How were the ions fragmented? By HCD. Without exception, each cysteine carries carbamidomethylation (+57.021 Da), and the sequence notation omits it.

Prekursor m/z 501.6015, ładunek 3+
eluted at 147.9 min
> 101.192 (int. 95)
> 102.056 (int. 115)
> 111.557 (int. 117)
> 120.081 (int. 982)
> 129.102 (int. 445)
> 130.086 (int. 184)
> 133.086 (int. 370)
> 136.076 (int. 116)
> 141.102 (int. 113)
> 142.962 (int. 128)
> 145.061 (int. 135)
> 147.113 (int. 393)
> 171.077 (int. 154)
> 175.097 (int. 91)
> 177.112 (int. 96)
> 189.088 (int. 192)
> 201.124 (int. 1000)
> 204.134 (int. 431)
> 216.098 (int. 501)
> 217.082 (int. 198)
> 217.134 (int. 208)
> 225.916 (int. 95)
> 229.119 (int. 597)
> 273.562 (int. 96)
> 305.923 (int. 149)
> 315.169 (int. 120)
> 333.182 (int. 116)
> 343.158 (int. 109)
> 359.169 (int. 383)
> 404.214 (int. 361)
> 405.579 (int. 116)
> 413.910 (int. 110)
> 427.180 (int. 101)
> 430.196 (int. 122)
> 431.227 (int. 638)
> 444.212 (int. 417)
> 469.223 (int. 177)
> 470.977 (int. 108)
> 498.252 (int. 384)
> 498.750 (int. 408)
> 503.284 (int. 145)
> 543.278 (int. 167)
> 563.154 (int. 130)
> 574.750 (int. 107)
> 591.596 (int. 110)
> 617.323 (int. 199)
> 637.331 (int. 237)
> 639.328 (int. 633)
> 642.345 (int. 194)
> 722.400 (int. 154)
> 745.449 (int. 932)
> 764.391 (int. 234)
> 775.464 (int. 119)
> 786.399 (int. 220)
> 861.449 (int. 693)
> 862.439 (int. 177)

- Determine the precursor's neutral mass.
  1501.783 Da, which is the difference m/z − 1.00728 multiplied by 3.

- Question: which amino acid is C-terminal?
  The residue is lysine (K).

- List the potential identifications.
  TNIDVVPFNVAEGK
Est. probability: 99%

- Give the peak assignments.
  147.11 is y1, 204.13 is y2, 333.18 is y3, 404.21 is y4, 503.28 is y5, 617.32 is y6, 764.39 is y7, 861.45 is y8, 431.23 is y8++, 216.10 is b2, 444.21 is b4, 543.28 is b5, 642.35 is b6, 129.10 is y1-H2O, 130.09 is y1-NH3, 315.17 is y3-H2O, 427.18 is b4-NH3, 359.17 is int. PFN, 102.06 is imm. E, 120.08 is imm. F

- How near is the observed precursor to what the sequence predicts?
  m/z calculated: 501.5998. Resulting error: +3.3 ppm.

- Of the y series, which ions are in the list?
  y1, y2, y3, y4, y5, y6, y7 and y8.

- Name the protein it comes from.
  Cell adhesion molecule CEACAM7 (CEACAM7, Q14002), residues 36 to 49.